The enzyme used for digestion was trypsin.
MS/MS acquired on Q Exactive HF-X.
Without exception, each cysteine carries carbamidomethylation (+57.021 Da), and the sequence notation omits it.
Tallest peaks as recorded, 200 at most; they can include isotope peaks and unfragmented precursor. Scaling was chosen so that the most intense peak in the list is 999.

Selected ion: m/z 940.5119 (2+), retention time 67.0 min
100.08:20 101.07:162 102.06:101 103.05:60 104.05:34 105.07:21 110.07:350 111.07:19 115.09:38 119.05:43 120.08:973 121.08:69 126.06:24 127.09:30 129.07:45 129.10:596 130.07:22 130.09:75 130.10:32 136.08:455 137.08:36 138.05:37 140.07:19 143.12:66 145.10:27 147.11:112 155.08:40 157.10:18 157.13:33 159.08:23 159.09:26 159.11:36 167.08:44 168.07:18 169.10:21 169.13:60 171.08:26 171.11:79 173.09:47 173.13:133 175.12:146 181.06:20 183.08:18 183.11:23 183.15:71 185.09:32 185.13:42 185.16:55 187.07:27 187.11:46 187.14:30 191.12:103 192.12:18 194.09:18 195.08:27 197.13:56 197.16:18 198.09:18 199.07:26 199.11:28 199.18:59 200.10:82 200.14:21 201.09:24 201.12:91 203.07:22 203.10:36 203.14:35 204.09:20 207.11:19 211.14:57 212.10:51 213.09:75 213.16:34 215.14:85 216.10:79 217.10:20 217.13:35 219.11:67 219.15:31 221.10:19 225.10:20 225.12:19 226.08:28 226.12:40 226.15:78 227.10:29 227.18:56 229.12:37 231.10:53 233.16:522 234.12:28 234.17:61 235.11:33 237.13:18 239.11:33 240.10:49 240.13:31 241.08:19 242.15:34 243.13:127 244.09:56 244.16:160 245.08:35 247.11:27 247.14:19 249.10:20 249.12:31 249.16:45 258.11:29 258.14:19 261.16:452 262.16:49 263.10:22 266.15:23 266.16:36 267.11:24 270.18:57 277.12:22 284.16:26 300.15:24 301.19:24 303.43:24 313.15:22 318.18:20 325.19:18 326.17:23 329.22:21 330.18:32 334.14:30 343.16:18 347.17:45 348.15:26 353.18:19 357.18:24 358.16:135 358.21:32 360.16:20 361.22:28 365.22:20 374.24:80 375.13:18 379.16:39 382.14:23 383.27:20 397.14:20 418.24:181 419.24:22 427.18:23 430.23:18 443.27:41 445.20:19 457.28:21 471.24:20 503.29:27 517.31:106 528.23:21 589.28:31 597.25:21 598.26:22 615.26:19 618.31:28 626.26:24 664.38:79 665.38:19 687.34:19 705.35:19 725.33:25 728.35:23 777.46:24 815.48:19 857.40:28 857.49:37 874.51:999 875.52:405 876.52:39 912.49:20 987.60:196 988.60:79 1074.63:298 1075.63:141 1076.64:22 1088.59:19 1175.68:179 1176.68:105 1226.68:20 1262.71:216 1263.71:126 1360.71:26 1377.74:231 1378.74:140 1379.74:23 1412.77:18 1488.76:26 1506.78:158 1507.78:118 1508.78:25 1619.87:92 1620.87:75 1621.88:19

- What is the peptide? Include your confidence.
  - FILEDSTSLPLFVGSVR (confidence 99%)

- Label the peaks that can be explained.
  102.06 imm(E); 120.08 imm(F); 121.08 imm(F) 13C; 129.10 int(VG-CO); 130.10 int(VG-CO) 13C; 157.10 int(VG); 159.11 int(SV-CO); 169.10 int(SV-H2O); 173.13 int(SL-CO); 175.12 y1; 183.11 int(SL-H2O); 183.15 int(LP-CO); 187.11 int(SV); 199.18 int(IL-CO); 201.12 int(SL); 203.07 int(DS); 211.14 int(LP); 215.14 int(LE-CO); 219.15 int(FV-CO); 225.12 int(LE-H2O); 227.18 int(IL); 233.16 a2; 234.17 a2 13C; 243.13 int(LE); 245.08 int(ED); 247.14 int(FV); 261.16 b2; 262.16 b2 13C; 358.16 int(LED); 358.21 int(PLF); 361.22 y3; 374.24 b3; 418.24 y4; 419.24 y4 13C; 445.20 int(LEDS); 457.28 int(PLFV); 471.24 int(ILED); 503.29 b4; 517.31 y5; 618.31 b5; 664.38 y6; 665.38 y6 13C; 687.34 b6-H2O; 705.35 b6; 777.46 y7; 857.49 y8-NH3; 874.51 y8; 875.52 y8 13C; 876.52 y8 13C2; 987.60 y9; 988.60 y9 13C; 1074.63 y10; 1075.63 y10 13C; 1076.64 y10 13C2; 1175.68 y11; 1176.68 y11 13C; 1262.71 y12; 1263.71 y12 13C; 1360.71 y13-NH3; 1377.74 y13; 1378.74 y13 13C; 1379.74 y13 13C2; 1488.76 y14-H2O; 1506.78 y14; 1507.78 y14 13C; 1508.78 y14 13C2; 1619.87 y15; 1620.87 y15 13C; 1621.88 y15 13C2

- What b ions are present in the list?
  b2, b3, b4, b5 and b6.

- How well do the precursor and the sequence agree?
  Computed m/z 940.5118, giving +0.1 ppm error.

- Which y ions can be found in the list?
  y1, y3, y4, y5, y6, y7, y8, y9, y10, y11, y12, y13, y14 and y15.